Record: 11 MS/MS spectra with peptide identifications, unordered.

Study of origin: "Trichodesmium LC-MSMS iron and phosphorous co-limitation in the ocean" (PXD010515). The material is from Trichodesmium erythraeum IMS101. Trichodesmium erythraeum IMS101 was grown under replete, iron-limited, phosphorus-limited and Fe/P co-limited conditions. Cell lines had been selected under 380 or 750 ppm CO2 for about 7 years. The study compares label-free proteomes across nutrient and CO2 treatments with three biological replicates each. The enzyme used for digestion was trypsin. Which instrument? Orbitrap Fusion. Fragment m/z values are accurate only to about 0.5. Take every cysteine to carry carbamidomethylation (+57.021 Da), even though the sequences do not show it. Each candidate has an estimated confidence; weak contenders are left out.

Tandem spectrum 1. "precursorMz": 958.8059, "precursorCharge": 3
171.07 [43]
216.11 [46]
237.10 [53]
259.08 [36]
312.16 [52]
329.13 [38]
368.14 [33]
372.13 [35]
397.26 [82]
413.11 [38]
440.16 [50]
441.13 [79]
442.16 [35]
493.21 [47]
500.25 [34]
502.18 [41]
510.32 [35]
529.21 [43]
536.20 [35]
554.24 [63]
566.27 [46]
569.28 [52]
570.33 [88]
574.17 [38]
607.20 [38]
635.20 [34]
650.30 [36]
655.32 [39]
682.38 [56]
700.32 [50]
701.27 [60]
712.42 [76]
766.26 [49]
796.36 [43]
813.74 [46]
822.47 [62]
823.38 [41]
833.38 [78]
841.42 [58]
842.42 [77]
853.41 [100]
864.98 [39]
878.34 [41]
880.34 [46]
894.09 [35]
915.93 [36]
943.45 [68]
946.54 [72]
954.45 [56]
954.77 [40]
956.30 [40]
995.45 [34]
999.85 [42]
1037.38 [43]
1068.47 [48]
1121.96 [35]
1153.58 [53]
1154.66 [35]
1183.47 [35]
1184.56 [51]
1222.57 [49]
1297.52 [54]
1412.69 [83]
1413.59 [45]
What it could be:
  QSIEELISGQTYIDNDNLESDLHIK [high]
Molecular formula: C123H196N32O47
Precursor error: +1.0 ppm
Bonds covered: 11 of 24
Peak annotations: b2 (216.11) | b3 (329.13) | y3 (397.26) | b4-H2O (440.16) | y4 (510.32) | b5-H2O (569.28) | b6 (700.32) | y6 (712.42) | y7 (841.42) | y8 (954.45) | y9 (1068.47) | y10 or b21²⁺ (1183.47) | y11 (1297.52) | y12 (1412.69) | y12 iso1 (1413.59)

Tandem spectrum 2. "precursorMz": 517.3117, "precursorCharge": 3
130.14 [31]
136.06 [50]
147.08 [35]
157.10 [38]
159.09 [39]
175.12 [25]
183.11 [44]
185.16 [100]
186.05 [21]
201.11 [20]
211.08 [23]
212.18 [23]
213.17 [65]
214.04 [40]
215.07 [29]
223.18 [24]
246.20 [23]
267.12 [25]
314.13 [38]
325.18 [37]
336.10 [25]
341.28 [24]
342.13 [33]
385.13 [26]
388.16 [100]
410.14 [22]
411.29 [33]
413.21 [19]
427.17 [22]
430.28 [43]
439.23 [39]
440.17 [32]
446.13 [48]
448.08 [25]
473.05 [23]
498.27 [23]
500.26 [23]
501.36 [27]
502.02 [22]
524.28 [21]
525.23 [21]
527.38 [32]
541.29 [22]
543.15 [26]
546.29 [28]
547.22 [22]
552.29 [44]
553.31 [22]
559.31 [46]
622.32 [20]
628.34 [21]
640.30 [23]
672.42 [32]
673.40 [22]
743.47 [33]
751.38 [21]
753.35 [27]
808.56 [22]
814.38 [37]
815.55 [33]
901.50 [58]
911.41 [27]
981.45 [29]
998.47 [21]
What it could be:
  IVEPIPSAALEAIVK [high]
Molecular formula: C72H124N16O21
Precursor error: +0.4 ppm
Bonds covered: 12 of 14
Peak annotations: y1 (147.08) | a2 (185.16) | b2 (213.17) | y2 (246.20) | a3 (314.13) | y3-H2O (341.28) | b3 (342.13) | y4-NH3 (413.21) | y4 (430.28) | b4 (439.23) | y10²⁺ (500.26) | a5 (524.28) | y5-H2O (541.29) | b5 (552.29) | b5 iso1 (553.31) | y5 (559.31) | y6 (672.42) | y7 (743.47) | y8 (814.38) | y9 (901.50) | y10 (998.47)

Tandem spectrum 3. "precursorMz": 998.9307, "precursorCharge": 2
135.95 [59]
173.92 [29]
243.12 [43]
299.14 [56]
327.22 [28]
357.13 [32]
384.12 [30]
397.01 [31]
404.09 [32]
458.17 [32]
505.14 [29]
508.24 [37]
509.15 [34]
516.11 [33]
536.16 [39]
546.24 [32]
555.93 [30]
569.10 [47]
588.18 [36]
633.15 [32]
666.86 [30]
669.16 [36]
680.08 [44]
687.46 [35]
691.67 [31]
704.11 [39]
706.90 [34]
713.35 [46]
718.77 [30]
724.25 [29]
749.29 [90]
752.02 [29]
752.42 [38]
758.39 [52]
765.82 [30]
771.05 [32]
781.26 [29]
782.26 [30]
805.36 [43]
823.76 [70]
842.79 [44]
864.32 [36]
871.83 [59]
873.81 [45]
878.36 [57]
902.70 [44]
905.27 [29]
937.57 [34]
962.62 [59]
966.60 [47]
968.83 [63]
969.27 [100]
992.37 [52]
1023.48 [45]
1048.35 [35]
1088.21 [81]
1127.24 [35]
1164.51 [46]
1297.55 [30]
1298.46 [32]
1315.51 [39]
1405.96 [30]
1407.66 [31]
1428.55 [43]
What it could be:
  YYNQNCYLENQCLSK [fairly high]
Molecular formula: C85H125N23O29S2
Precursor error: +0.7 ppm
Bonds covered: 4 of 14
Peak annotations: a2 (299.14) | b2 (327.22) | b4 (569.10) | y6 (749.29) | y7 (878.36) | y11 (1428.55)

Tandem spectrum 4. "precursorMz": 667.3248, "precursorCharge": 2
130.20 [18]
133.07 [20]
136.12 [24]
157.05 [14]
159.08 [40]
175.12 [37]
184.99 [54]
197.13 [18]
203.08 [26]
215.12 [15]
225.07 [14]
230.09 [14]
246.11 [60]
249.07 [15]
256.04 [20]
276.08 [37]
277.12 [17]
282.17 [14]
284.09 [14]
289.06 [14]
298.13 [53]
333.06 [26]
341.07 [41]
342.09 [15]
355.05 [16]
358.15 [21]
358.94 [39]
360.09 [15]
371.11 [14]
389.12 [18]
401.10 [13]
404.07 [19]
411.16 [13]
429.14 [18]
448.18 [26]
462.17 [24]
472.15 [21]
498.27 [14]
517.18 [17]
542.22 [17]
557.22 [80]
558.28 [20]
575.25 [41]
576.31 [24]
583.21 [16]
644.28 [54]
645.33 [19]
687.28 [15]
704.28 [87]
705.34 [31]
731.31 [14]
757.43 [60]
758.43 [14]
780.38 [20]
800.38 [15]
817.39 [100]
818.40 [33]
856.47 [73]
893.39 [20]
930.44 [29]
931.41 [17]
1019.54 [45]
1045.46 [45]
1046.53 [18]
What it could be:
  AGCDLLELTDAR [high]
Molecular formula: C54H92N16O21S
Precursor error: +0.5 ppm
Bonds covered: 8 of 11
Peak annotations: y1-H2O (157.05) | y1 (175.12) | y2 (246.11) | b3 (289.06) | b4 (404.07) | y4 (462.17) | b5 (517.18) | y5 (575.25) | y6-NH3 (687.28) | y6 (704.28) | y6 iso1 (705.34) | a7 (731.31) | y7-NH3 (800.38) | y7 (817.39) | y7 iso1 (818.40) | y8 (930.44) | y8 iso1 (931.41) | y9 (1045.46) | y9 iso1 (1046.53)

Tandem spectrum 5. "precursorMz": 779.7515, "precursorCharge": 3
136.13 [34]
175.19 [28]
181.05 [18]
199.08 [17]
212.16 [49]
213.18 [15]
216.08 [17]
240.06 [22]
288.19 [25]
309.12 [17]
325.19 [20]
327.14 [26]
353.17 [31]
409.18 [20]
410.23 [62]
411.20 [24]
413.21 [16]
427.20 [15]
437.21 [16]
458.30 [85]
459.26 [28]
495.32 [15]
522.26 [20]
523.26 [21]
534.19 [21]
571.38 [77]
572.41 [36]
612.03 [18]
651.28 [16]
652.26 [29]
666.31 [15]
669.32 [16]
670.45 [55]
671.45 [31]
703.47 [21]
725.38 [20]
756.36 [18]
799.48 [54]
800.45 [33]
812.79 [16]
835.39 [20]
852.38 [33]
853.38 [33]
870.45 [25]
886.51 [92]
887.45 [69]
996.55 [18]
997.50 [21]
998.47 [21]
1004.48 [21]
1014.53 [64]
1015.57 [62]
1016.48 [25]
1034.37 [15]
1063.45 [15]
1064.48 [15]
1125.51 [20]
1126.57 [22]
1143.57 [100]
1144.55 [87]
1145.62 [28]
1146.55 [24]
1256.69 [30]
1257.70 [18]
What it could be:
  QQLGLESNPNIEQSEVIGIIR [high]
Molecular formula: C100H169N29O35
Precursor error: -0.4 ppm
Bonds covered: 14 of 20
Peak annotations: y1 (175.19) | b2-NH3 (240.06) | y2 (288.19) | b3-NH3 (353.17) | b4-H2O (409.18) | b4-NH3 (410.23) | b4-NH3 iso1 (411.20) | b4 (427.20) | y4 (458.30) | y4 iso1 (459.26) | b5-H2O (522.26) | b5-NH3 (523.26) | y5 (571.38) | b6-H2O (651.28) | b6 (669.32) | y6 (670.45) | y6 iso1 (671.45) | y13-H2O²⁺ (725.38) | b7 (756.36) | y7 (799.48) | y7 iso1 (800.45) | y15²⁺ (835.39) | b8-H2O (852.38) | b8-NH3 (853.38) | b8 (870.45) | y8 (886.51) | y9-H2O (996.55) | y9 (1014.53) | b10-H2O (1063.45) | y10-NH3 (1126.57) | y10 (1143.57) | y10 iso1 (1144.55) | y11 (1256.69) | y11 iso1 (1257.70)

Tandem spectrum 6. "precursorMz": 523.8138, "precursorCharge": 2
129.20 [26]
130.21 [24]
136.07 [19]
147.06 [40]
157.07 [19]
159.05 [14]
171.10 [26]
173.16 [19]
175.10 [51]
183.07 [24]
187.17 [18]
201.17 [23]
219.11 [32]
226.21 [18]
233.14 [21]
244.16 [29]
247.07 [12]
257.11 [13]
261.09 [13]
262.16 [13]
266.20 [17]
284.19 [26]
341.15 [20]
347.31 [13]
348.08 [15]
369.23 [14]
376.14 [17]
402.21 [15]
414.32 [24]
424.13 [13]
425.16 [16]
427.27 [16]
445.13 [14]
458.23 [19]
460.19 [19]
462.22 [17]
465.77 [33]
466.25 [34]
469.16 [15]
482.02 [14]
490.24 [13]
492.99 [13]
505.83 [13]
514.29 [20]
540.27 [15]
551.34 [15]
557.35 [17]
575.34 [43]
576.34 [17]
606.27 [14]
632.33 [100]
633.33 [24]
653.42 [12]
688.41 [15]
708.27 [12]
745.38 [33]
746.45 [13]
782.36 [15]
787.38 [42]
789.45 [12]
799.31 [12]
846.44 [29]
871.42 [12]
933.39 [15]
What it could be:
  LSTLGLSTVR [high]
Molecular formula: C45H83N13O15
Precursor error: -0.1 ppm
Bonds covered: 7 of 9
Peak annotations: y1-H2O (157.07) | a2 (173.16) | y1 (175.10) | b2-H2O (183.07) | b2 (201.17) | y2-NH3 (257.11) | b3-H2O (284.19) | y4 (462.22) | y5-H2O or a6 (557.35) | y5 (575.34) | y5 iso1 (576.34) | y6 (632.33) | y6 iso1 (633.33) | y7 (745.38) | y7 iso1 (746.45) | y8 (846.44) | y9 (933.39)

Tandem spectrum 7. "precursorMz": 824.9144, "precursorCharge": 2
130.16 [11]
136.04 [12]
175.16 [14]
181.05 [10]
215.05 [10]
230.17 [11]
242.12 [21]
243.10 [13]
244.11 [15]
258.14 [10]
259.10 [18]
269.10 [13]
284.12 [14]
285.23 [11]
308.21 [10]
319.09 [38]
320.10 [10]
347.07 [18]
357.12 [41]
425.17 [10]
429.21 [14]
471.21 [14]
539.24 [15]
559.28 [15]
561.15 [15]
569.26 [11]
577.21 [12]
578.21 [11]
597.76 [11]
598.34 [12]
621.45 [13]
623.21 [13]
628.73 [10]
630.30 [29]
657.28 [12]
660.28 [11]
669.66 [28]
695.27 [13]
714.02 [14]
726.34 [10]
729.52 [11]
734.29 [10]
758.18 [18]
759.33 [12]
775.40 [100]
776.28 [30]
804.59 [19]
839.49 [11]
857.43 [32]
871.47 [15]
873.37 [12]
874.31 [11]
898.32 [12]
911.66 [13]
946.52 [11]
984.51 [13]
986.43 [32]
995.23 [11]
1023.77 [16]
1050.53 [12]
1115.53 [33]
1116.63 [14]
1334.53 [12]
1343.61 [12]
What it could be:
  LQDLEEQVATM(ox)VTR [fairly high]
Molecular formula: C68H117N19O26S
Precursor error: +0.3 ppm
Bonds covered: 5 of 13
Peak annotations: y1 (175.16) | b2 (242.12) | y2-H2O (258.14) | y2-NH3 (259.10) | b3 (357.12) | y5 (623.21) | y9 (1050.53)

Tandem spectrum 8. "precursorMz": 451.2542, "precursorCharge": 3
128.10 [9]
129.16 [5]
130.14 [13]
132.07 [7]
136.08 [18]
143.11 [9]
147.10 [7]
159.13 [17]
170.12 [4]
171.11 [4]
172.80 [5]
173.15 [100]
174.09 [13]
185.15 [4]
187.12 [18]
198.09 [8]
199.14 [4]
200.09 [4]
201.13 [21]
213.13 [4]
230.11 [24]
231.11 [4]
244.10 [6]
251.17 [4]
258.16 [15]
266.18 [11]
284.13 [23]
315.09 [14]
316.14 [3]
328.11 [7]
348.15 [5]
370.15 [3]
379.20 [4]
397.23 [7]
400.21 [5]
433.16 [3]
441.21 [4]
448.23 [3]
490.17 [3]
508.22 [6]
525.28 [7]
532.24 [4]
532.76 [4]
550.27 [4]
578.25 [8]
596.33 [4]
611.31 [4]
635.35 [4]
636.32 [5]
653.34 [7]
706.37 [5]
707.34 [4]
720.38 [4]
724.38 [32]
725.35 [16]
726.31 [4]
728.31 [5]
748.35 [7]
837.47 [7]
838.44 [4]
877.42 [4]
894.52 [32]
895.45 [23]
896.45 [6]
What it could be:
  SIAWGIAQQLHK [high]
Molecular formula: C62H98N18O16
Precursor error: -0.0 ppm
Bonds covered: 9 of 11
Peak annotations: y1-NH3 (130.14) | y1 (147.10) | immonium W (159.13) | a2 (173.15) | b2 (201.13) | a3 (244.10) | b5²⁺ (258.16) | y2-H2O (266.18) | y2 (284.13) | b6²⁺ (315.09) | y3-H2O (379.20) | y3 (397.23) | y4-NH3 (508.22) | y4 (525.28) | y5-H2O (635.35) | y5-NH3 (636.32) | y5 (653.34) | y6 (724.38) | y6 iso1 (725.35) | y7 (837.47) | y7 iso1 (838.44) | y8 (894.52) | y8 iso1 (895.45)

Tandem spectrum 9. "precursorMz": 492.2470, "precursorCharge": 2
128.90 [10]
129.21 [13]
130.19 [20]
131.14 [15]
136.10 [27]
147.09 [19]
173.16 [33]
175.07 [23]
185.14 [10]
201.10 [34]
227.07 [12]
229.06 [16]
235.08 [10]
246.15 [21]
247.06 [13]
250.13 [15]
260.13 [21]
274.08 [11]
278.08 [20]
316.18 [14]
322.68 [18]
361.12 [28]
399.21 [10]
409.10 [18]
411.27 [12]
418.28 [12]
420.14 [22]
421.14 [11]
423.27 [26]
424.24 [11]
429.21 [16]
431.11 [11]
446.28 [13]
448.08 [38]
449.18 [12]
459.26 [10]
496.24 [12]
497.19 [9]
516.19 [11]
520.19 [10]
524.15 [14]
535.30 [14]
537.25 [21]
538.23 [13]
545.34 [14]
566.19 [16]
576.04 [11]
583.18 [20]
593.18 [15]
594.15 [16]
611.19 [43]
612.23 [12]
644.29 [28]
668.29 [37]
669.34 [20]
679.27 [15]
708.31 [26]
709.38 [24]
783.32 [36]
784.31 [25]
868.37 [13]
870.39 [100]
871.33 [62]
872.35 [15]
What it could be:
  ISDMNYLK [high]
Molecular formula: C43H70N10O14S
Precursor error: +0.1 ppm
Bonds covered: 7 of 7
Peak annotations: immonium Y (136.10) | y1 (147.09) | a2 (173.16) | b2 (201.10) | y2 (260.13) | b3 (316.18) | y3 (423.27) | y3 iso1 (424.24) | b4-H2O (429.21) | y4-NH3 (520.19) | y4 (537.25) | y5 (668.29) | y5 iso1 (669.34) | y6 (783.32) | y7 (870.39) | y7 iso1 (871.33)

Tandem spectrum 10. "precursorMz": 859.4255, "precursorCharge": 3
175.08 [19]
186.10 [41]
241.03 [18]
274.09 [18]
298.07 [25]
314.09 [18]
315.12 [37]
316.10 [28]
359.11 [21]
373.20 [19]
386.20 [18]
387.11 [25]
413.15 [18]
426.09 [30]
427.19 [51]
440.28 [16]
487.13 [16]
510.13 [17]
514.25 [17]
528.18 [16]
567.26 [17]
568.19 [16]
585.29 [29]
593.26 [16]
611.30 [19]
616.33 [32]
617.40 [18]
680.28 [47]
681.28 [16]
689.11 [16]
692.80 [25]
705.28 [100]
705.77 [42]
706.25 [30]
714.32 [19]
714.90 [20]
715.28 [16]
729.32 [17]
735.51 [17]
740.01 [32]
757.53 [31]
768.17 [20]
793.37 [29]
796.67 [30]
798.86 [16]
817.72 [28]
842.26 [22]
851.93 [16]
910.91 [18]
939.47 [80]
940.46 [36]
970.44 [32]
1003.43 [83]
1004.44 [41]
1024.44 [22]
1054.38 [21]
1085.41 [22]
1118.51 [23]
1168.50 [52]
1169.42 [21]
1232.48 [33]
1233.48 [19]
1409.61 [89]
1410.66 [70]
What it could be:
  (pyro)-QEGQPTVETTIPNLDKQEAQPNR [high]
Molecular formula: C108H174N32O41
Precursor error: +1.3 ppm
Bonds covered: 13 of 22
Peak annotations: y1 (175.08) | b2 (241.03) | b3 (298.07) | y3 (386.20) | b4 (426.09) | y4 (514.25) | y5-H2O (567.26) | y5 (585.29) | y12²⁺ (705.28) | y6 (714.32) | y7 (842.26) | y8 (970.44) | b10 (1054.38) | y9 (1085.41) | y21²⁺ (1168.50) | y12 (1409.61) | y12 iso1 (1410.66)

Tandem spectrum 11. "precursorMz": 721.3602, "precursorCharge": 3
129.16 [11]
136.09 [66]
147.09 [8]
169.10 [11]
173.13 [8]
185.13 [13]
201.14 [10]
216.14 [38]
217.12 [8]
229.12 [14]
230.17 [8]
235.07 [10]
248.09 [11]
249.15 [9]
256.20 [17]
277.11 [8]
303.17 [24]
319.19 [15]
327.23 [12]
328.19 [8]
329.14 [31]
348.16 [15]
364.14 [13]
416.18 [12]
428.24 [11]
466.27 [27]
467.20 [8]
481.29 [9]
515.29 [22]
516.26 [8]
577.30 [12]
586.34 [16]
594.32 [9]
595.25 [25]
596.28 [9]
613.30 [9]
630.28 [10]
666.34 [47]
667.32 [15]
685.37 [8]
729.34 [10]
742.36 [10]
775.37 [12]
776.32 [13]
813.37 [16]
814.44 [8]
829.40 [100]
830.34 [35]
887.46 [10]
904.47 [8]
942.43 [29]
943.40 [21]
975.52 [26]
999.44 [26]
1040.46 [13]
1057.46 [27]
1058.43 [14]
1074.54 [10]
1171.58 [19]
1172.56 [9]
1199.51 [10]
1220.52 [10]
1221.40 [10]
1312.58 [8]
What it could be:
  TNIVKEEENYLYAEFATK [high]
Molecular formula: C98H148N22O33
Precursor error: +0.4 ppm
Bonds covered: 13 of 17
Peak annotations: immonium Y (136.09) | y1 (147.09) | b2 (216.14) | y2 (248.09) | y3 (319.19) | b3 (329.14) | b4 (428.24) | y4 (466.27) | y4 iso1 (467.20) | y5-H2O (577.30) | y5 (595.25) | y5 iso1 (596.28) | y6 (666.34) | b6 (685.37) | b13-H2O²⁺ (775.37) | y7 (829.40) | y7 iso1 (830.34) | y8 (942.43) | b17-H2O²⁺ (999.44) | b9 (1057.46) | b9 iso1 (1058.43) | b10 (1220.52)